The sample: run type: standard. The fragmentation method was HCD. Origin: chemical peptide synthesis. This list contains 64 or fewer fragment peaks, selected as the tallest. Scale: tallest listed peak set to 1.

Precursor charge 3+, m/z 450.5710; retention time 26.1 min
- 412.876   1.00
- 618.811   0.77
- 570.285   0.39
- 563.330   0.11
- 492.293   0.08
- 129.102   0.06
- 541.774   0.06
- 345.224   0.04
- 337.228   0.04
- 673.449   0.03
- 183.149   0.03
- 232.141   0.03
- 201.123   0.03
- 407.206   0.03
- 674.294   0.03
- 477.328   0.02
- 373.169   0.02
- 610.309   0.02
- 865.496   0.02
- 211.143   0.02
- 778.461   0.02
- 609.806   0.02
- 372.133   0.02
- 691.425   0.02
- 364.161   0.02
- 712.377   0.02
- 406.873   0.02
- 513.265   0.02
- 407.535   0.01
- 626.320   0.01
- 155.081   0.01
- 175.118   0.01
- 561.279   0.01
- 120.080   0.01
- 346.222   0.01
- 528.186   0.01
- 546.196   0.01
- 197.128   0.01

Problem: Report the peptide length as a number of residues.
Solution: Number of residues: 13.

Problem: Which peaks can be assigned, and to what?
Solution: {"175.118": "y1 +R", "232.141": "y2 +G", "345.224": "y3 +I", "492.293": "y4 +F", "563.330": "y5 +A", "691.425": "y6 +K", "778.461": "y7 +S", "865.496": "y8 +S", "513.265": "y9++ +C(+57.02)", "541.774": "y10++ +G", "570.285": "y11++ +G", "618.811": "y12++ +P", "412.876": "y12+++", "211.143": "b2 +IP", "561.279": "y11-H2O++", "609.806": "y12-H2O++", "183.149": "a2", "155.081": "int PG", "372.133": "int PGGC(+57.02)", "546.196": "int PGGC(+57.02)SS", "120.080": "immonium F", "610.309": "y12-H2O++ iso1"}

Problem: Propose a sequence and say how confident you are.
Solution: IPGGC(+57.02)SSKAFIGR - high, 99%